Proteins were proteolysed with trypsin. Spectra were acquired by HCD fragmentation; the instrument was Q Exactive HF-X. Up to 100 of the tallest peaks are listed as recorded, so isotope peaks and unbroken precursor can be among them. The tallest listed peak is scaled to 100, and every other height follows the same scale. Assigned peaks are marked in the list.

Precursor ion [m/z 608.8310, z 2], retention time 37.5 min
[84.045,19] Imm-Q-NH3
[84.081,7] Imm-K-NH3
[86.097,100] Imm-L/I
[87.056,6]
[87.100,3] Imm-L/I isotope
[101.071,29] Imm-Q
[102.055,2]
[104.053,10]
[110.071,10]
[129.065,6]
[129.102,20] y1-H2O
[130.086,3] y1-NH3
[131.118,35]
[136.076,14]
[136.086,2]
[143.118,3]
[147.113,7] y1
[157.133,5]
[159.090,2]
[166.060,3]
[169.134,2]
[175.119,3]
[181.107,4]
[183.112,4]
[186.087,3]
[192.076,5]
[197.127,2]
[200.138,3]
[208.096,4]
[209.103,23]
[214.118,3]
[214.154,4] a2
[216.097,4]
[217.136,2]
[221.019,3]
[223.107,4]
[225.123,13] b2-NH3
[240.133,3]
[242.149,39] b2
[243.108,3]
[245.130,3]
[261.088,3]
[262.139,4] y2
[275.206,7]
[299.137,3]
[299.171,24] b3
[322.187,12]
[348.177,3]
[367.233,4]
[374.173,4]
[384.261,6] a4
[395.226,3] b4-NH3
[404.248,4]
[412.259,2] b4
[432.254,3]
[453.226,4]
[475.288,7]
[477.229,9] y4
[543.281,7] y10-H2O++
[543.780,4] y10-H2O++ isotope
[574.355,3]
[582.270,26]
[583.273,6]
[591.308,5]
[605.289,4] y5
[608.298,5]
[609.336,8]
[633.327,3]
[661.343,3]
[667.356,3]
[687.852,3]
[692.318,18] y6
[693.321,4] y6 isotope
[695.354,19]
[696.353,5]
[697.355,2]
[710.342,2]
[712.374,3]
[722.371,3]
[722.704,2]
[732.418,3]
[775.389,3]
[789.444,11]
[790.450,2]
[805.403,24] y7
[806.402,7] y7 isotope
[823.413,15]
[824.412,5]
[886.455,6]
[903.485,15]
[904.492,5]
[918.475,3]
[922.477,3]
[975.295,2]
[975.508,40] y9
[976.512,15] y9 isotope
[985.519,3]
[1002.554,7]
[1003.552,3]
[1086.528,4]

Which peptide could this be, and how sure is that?
LQGILSQSQDK
ID confidence: confident, 99%

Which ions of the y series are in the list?
y1, y2, y4, y5, y6, y7 and y9.

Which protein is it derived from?
Golgin subfamily A member 4 (GOLGA4, Q13439), residues 174 to 184.

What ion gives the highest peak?
You are looking at Imm-L/I at m/z 86.097, which corresponds to the immonium ion of leucine or isoleucine.

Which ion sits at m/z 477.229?
At m/z 477.229: y4, corresponding to the last 4 residues (SQDK), charge 1+.